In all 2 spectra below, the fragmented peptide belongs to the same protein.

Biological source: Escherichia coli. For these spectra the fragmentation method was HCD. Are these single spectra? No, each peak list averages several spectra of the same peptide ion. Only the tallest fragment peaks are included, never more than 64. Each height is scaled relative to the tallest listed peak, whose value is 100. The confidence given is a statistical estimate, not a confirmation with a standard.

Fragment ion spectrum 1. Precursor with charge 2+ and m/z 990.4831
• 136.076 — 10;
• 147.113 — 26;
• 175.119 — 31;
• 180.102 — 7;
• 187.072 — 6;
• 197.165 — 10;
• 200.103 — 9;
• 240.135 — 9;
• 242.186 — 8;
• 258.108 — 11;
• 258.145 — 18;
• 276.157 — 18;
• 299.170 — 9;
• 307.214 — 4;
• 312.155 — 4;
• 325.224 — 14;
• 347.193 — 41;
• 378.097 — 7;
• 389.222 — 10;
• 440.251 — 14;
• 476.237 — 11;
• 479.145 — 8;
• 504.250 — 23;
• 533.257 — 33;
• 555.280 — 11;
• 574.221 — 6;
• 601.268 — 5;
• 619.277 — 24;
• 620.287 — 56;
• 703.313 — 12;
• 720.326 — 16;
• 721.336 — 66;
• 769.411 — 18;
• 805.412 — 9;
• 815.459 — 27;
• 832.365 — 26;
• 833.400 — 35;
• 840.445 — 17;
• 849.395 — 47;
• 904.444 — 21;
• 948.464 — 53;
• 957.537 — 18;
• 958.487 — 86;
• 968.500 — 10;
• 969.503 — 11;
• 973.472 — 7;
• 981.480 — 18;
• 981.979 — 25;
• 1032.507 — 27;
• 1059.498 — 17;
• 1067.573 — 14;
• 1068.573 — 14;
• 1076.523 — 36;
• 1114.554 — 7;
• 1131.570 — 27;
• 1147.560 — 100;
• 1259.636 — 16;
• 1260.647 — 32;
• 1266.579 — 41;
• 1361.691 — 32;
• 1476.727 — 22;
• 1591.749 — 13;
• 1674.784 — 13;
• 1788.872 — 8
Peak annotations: {"147.113": "y1 +K", "276.157": "y2 +E", "347.193": "y3 +A", "476.237": "y4 +E", "533.257": "y5 +G", "620.287": "y6 +S", "721.336": "y7 +T", "849.395": "y8 +Q", "948.464": "y9 +V", "1076.523": "y10 +Q", "1147.560": "y11 +A", "1260.647": "y12 +I", "1361.691": "y13 +T", "1476.727": "y14 +D", "1591.749": "y15 +D", "242.186": "b2 +KL", "389.222": "b3 +M(+15.99)", "504.250": "b4 +D", "619.277": "b5 +D", "720.326": "b6 +T", "833.400": "b7 +I", "904.444": "b8 +A", "1032.507": "b9 +Q", "1131.570": "b10 +V", "1259.636": "b11 +Q", "258.145": "y2-H2O", "832.365": "y8-NH3", "1059.498": "y10-NH3", "1674.784": "y16-CH4SO", "325.224": "b3-CH4SO", "440.251": "b4-CH4SO", "555.280": "b5-CH4SO", "601.268": "b5-H2O", "769.411": "b7-CH4SO", "840.445": "b8-CH4SO", "968.500": "b9-CH4SO", "1067.573": "b10-CH4SO", "1114.554": "b10-NH3", "805.412": "a7", "958.487": "prec-CH4SO++", "981.480": "prec-H2O++", "981.979": "prec-NH3++", "187.072": "internal-GE", "200.103": "internal-AQ", "258.108": "internal-GEA", "299.170": "internal-AQV", "378.097": "internal-M(+15.99)DD", "479.145": "internal-M(+15.99)DDT", "969.503": "b9-CH4SO M+1", "1068.573": "b10-CH4SO M+1"}
Match: KLM(+15.99)DDTIAQVQTSGEAEK (0.99)

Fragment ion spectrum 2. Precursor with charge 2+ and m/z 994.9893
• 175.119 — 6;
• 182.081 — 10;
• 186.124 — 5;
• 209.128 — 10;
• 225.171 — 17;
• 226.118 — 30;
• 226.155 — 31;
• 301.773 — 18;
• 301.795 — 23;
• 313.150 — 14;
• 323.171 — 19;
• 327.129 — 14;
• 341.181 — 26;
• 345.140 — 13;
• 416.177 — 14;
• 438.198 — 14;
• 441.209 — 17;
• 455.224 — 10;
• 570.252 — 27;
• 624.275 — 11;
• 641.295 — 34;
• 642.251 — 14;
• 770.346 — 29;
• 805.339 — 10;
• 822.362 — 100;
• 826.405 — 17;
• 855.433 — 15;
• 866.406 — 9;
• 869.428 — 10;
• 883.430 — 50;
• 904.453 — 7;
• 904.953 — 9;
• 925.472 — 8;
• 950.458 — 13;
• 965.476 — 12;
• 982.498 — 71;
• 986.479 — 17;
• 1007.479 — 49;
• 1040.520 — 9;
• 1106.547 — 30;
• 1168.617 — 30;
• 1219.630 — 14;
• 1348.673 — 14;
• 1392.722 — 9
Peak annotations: {"182.081": "y1 +Y", "822.362": "y7", "950.458": "y8 +K", "1007.479": "y9 +G", "1106.547": "y10 +V", "1219.630": "y11 +I", "1348.673": "y12 +E", "226.155": "b2 +KP", "341.181": "b3 +D", "455.224": "b4 +N", "770.346": "b6 +WE", "883.430": "b7 +I", "982.498": "b8 +V", "1392.722": "b12", "904.453": "b16++", "805.339": "y7-NH3", "209.128": "b2-NH3", "323.171": "b3-H2O", "438.198": "b4-NH3", "624.275": "b5-NH3", "866.406": "b7-NH3", "965.476": "b8-NH3", "855.433": "a7", "986.479": "prec-NH3++", "186.124": "internal-GK", "226.118": "internal-PQ", "313.150": "internal-PQS", "327.129": "internal-PDN", "345.140": "internal-SQE", "416.177": "internal-SQEA", "441.209": "internal-PQSQ", "570.252": "internal-PQSQE", "641.295": "internal-PQSQEA", "642.251": "internal-PDNWE", "904.953": "b16++ M+1"}
Match: KPDNWEIVGKPQSQEAY (0.99)

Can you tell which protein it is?
Glutamate/aspartate import solute-binding protein (gltI, P37902).

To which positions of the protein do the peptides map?
KPDNWEIVGKPQSQEAY (218-234), KLMDDTIAQVQTSGEAEK (247-264).

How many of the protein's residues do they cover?
Coverage: 35 of 302 residues, 12%.